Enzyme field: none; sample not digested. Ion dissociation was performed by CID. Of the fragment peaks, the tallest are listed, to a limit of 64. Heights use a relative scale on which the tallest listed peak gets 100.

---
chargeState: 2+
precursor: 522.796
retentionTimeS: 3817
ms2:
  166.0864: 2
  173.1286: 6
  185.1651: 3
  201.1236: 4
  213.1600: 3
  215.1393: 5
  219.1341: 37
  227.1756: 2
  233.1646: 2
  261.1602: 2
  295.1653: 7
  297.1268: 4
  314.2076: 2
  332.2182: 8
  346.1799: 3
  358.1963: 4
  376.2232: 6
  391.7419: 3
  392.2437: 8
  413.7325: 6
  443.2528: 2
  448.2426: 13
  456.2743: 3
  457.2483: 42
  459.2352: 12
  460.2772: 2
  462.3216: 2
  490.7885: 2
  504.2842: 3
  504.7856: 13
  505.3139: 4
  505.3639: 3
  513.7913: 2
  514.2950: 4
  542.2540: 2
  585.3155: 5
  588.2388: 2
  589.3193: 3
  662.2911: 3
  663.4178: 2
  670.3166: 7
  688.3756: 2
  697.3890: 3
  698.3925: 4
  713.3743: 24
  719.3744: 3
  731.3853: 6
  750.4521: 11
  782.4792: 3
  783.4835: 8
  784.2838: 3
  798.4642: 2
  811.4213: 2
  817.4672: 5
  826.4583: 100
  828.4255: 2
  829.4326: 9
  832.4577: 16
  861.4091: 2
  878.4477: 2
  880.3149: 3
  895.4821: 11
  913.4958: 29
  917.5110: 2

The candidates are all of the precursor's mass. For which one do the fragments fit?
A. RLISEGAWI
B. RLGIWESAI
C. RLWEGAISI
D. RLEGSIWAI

RLWEGAISI (C).

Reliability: confident, 99%
Peak labels:
| m/z | ion |
|---|---|
| 219.1341 | y2 |
| 332.2182 | y3 |
| 460.2772 | y5 |
| 589.3193 | y6 |
| 456.2743 | b3 |
| 585.3155 | b4 |
| 713.3743 | b6 |
| 826.4583 | b7 |
| 413.7325 | b7^2+ |
| 913.4958 | b8 |
| 457.2483 | b8^2+ |
| 201.1236 | y2-18 |
| 314.2076 | y3-18 |
| 895.4821 | b8-18 |
| 448.2426 | b8-18^2+ |
| 798.4642 | a7 |
| 513.7913 | precursor-18^2+ |
Probable co-eluting peptide: VLLSHLSYL (2+), giving b2 213.1600, y2 295.1653, b6 663.4178, y6 719.3744, b7 750.4521, y7 832.4577